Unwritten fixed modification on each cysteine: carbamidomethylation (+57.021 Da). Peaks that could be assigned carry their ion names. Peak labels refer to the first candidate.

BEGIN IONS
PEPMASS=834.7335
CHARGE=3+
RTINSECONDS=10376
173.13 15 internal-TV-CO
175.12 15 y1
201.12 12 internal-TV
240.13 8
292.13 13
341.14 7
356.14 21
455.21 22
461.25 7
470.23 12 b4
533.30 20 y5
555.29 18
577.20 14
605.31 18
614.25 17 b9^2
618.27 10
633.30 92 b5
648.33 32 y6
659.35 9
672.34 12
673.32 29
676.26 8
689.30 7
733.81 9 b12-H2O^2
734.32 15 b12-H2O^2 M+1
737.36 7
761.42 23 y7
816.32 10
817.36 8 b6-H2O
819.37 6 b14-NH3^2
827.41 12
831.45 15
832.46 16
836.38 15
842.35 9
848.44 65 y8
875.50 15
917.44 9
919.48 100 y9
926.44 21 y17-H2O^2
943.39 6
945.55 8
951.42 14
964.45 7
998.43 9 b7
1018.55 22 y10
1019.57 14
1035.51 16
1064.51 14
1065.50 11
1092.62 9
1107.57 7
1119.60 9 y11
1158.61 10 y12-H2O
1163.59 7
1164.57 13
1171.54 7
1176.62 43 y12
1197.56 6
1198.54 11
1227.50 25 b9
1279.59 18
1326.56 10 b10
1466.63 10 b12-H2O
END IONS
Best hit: RPESYW[+15.9949]YNDVGTVASIDTSGIR
Certainty: likely

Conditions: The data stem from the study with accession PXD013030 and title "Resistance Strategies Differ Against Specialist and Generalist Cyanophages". The sample: organism: Synechococcus; treatment: cyanophage infection. Proteins were cut into peptides with trypsin. Acquired on Q Exactive with HCD.